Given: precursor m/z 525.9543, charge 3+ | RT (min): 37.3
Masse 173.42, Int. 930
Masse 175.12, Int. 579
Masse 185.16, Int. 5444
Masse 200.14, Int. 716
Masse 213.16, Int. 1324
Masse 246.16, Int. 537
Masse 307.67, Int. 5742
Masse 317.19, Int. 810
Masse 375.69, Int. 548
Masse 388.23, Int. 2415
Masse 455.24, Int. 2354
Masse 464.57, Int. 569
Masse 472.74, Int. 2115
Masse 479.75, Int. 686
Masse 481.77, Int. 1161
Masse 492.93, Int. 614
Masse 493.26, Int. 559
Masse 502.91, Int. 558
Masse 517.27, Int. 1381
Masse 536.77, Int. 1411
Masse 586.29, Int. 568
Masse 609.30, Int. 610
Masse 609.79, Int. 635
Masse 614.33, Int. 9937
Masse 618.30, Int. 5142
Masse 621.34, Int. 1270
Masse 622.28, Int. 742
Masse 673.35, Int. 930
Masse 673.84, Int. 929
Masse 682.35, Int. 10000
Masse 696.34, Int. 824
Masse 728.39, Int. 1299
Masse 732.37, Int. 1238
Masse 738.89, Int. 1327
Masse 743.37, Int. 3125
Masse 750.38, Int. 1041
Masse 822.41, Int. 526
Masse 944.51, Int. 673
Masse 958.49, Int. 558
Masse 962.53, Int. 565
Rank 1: VIKYNSKEPEAAAR
Est. probability: 0.99
Competing matches: none found
Error: -0.4 ppm; Matched intensity: 83%; Bonds covered: 12 of 13; Measured neutral mass: 1574.841 Da
Fragment assignments:
mz,ion
682.35,y12++
614.33,y6
307.67,y6++
185.16,a2
618.30,y11++
743.37,y7
388.23,y4
455.24,y12+++
536.77,y10++
517.27,y5
738.89,y13++
213.16,b2
621.34,b11-H2O++
481.77,b8++
673.35,y12-H2O++
673.84,y12-NH3++
317.19,y3
479.75,y9++
944.51,b8-H2O
609.79,y11-NH3++
492.93,y13+++
609.30,y11-H2O++
175.12,y1
962.53,b8
958.49,y9
246.16,y2

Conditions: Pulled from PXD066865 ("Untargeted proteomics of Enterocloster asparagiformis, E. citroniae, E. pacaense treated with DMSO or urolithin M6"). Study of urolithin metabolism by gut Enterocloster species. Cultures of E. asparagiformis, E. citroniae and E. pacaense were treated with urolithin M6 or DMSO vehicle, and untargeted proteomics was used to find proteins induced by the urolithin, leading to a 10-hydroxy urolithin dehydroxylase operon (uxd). The sample: material: cell lysate; treatment: vehicle (DMSO); time: 4 h. The peptides come from proteins digested with trypsin. Run on Orbitrap Fusion.